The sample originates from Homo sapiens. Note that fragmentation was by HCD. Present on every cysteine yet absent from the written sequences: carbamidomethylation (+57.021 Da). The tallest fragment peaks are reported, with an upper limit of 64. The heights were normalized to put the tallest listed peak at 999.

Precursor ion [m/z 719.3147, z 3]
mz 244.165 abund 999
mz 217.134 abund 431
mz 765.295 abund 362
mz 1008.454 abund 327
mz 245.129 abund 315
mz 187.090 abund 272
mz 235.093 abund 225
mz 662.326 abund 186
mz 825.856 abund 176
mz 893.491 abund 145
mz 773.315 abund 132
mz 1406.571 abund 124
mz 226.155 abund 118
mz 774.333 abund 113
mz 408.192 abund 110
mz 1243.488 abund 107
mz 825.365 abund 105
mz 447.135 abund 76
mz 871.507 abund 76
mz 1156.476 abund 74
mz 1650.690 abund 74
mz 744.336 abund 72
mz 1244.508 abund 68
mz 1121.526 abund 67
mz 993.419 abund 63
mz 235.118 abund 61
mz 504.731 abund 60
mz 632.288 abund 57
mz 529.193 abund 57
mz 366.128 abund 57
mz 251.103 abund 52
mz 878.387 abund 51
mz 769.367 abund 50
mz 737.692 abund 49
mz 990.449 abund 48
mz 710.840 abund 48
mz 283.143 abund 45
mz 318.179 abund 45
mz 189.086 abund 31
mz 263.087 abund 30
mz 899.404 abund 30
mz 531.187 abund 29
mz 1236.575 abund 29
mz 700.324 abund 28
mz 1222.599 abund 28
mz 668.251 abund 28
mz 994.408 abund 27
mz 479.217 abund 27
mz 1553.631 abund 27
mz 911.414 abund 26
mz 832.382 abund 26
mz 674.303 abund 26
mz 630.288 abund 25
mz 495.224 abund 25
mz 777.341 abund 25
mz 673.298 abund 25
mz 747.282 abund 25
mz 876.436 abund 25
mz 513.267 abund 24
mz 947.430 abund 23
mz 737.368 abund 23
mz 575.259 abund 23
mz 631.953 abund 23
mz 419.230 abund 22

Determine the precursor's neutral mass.
2154.922 Da, from (m/z − 1.00728) × 3.

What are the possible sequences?
MMPFYSYDIPHTCGPDPK (0.99)

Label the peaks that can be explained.
226.155: y2-H2O | 235.093: a2 | 244.165: y2 | 263.087: b2 | 366.128: internal SYD | 408.192: internal PFY | 479.217: internal SYDI | 495.224: internal PFYS | 504.731: y9²⁺ | 513.267: y5 | 529.193: internal YSYD | 631.953: y16³⁺ | 673.298: y6 | 700.324: y12²⁺ | 773.315: internal PFYSYD | 774.333: y7 | 825.365: y14²⁺ | 911.414: y8 | 947.430: y16²⁺ | 990.449: y9-H2O | 1008.454: y9 | 1121.526: y10 | 1236.575: y11